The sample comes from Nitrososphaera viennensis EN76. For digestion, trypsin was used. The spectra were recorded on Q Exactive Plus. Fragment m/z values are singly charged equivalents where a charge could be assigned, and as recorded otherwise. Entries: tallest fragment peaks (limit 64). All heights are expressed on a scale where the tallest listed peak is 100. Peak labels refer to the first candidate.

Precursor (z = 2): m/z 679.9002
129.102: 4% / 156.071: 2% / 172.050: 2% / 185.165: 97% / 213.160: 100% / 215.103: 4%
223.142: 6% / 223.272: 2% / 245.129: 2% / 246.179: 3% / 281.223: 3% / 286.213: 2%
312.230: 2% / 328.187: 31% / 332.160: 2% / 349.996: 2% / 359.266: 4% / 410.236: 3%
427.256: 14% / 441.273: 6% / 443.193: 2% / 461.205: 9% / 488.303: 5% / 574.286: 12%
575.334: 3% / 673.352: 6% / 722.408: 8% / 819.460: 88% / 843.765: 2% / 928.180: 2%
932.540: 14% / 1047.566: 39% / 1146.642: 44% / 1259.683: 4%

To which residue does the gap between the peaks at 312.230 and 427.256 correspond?
The step is 115.026; aspartate (D) has residue mass 115.027 and matches it.

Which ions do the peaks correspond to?
246.179: y2 | 359.266: y3 | 488.303: y4 | 575.334: y5 | 722.408: y6 | 819.460: y7 | 410.236: y7(2+) | 932.540: y8 | 1047.566: y9 | 1146.642: y10 | 213.160: b2 | 312.230: b3 | 427.256: b4 | 129.102: y1-H2O | 185.165: a2 | 215.103: int(VD) | 245.129: int(PF) | 328.187: int(LVD) | 332.160: int(PFS) | 441.273: int(LVDL) | 461.205: int(PFSE) | 574.286: int(PFSEI) | 673.352: int(PFSEIV)

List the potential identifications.
VLVDLPFSEIVK
Est. probability: 99%